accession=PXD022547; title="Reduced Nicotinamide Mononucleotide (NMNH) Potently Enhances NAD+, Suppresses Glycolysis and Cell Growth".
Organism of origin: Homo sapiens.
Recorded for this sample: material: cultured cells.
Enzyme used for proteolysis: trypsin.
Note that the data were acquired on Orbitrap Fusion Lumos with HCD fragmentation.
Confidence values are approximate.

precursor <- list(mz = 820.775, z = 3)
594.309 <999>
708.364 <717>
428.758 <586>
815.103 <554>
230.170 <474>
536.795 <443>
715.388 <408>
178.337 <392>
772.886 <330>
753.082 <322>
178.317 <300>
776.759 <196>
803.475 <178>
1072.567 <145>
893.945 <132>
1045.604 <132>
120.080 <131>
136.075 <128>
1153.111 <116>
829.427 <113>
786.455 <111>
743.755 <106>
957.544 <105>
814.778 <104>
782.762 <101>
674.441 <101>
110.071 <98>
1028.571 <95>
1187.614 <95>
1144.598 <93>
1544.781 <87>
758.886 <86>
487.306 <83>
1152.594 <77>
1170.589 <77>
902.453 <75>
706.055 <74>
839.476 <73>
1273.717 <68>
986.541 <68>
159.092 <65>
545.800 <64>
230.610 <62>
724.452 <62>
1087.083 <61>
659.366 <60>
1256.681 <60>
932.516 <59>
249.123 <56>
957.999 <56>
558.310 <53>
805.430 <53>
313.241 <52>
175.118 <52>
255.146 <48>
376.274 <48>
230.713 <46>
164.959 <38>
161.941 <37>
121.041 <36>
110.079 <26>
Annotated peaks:
  594.309 b8^2
  708.364 b10^2
  428.758 b5^2
  815.103 prec-17^3
  230.170 cleaved tag
  536.795 b7^2
  772.886 b11^2
  803.475 y5
  893.945 b13^2
  1045.604 y7
  829.427 b12^2
  786.455 y5-17
  957.544 b6
  814.778 prec-18^3
  674.441 y4
  1028.571 y7-17
  1187.614 b8
  1544.781 b11
  487.306 internal-EK[TMT6plex]
  1170.589 b8-17
  839.476 b5-17
  1273.717 y9
  724.452 b4-17
  1256.681 y9-17
Best match: [TMT6plex]-IERLDTDDLDEIEK[TMT6plex]IAN (99%)
Cleavages seen: 8 of 16